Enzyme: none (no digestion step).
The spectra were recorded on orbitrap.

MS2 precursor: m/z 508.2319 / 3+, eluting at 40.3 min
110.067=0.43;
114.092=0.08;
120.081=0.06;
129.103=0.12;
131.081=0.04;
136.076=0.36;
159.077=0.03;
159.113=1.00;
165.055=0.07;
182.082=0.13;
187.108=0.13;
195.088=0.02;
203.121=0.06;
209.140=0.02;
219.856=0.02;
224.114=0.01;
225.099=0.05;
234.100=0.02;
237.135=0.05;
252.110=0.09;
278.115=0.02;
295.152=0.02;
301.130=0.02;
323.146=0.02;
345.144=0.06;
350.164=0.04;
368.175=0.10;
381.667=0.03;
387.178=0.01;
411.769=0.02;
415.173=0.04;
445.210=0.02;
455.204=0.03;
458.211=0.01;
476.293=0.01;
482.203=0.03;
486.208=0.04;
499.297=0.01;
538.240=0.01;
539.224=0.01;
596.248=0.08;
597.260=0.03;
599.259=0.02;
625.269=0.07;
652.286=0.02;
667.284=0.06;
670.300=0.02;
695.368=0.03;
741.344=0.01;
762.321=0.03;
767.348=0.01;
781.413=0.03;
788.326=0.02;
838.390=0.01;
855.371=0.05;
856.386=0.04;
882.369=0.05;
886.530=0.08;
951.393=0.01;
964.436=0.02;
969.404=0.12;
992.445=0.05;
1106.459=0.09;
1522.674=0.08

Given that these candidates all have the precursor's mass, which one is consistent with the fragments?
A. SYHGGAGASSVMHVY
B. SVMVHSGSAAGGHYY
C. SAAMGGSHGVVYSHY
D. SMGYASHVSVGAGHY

Candidate B, SVMVHSGSAAGGHYY.

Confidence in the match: secure, 99%
Peak identities: SA-CO internal 131.08, Imm-Y 136.08, SA internal 159.08, a2 159.11, y1 182.08, b2 187.11, GH internal 195.09, VH-CO internal 209.14, HS internal 225.10, VH internal 237.14, GGH internal 252.11, HY internal 301.13, AGGH internal 323.15, y2 345.14, MVH internal 368.18, GGHY internal 415.17, MVHS internal 455.20, y3 482.20, y4 539.22, y5 596.25, y6 667.28, b8-H2O 767.35, b9-H2O 838.39, b9 856.39, y9 882.37, y10-H2O 951.39, y10 969.40, y11 1106.46, p 1522.67